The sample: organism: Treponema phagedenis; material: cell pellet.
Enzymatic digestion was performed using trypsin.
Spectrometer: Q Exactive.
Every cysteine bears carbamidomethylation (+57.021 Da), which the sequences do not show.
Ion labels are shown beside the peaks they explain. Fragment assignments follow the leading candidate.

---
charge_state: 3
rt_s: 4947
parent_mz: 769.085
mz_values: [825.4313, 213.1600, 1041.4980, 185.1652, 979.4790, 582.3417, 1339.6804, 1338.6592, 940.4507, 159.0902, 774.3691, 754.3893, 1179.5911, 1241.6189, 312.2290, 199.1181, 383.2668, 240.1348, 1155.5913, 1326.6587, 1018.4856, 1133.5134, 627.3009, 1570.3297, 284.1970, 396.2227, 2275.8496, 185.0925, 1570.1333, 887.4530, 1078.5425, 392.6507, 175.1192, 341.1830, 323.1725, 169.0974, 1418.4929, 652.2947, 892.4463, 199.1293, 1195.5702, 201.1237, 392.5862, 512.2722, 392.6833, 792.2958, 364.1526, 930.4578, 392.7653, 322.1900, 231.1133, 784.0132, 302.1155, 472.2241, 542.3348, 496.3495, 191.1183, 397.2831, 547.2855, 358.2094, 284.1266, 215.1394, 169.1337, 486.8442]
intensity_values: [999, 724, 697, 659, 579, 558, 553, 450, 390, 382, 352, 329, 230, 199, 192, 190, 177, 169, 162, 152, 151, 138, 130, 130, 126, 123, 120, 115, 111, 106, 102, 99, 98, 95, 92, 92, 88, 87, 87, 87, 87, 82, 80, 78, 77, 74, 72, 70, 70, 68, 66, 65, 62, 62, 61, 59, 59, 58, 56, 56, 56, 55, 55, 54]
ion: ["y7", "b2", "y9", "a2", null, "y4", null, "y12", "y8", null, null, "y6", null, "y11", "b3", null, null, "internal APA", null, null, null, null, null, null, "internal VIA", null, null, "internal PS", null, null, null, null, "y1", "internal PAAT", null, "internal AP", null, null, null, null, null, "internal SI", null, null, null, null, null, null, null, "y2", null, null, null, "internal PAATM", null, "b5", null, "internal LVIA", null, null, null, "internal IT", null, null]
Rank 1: VLVIAPAATMPSITDAGDFIFR [firm]
Calculated mass: 2304.2188 Da
Intensity explained: 53%
Residues the ladder does not order: V1-L2, I4-A5, P6-M10, S12-I13, G17-D18, F19-I20
Probable co-eluting peptide: FAWDMLFDTTYK, charge 2, m/z 769.36; its peaks: y4 512.2722, y5 627.3009, y6 774.3691, y7 887.4530, y9 1133.5134